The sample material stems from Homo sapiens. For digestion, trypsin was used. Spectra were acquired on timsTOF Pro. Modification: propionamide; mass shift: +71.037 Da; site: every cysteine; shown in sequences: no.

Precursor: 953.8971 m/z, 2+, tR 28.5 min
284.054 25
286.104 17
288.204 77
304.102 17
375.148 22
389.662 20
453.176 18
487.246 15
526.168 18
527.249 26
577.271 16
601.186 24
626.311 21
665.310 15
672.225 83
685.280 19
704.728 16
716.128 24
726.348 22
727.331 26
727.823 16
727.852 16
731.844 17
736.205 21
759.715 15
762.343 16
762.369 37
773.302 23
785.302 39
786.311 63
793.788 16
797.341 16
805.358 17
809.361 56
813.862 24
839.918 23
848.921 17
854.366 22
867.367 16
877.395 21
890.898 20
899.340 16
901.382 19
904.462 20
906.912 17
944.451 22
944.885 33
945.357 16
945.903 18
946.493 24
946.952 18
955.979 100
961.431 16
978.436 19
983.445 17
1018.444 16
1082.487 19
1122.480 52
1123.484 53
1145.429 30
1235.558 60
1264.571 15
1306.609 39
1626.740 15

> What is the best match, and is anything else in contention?
CDCHALGSTN[+0.9840]GQCDIR
How sure: near certain
Competing matches: none

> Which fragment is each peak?
288.20: y2+, 577.27: y4+, 601.19: b4+, 672.23: b5+, 762.37: y6+, 785.30: b6+, 809.36: y14++, 877.40: y7+, 944.89: parent-H2O++, 978.44: y8+, 1122.48: y10+, 1123.48: y10+ 13C, 1145.43: b10+, 1235.56: y11+, 1306.61: y12+

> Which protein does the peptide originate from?
Laminin subunit gamma-1 (LAMC1, P11047), residues 935 to 950.

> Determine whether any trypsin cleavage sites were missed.
None present.

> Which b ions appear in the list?
b4, b5, b6 and b10.

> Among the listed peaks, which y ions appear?
y2, y4, y6, y7, y8, y10, y11, y12 and y14.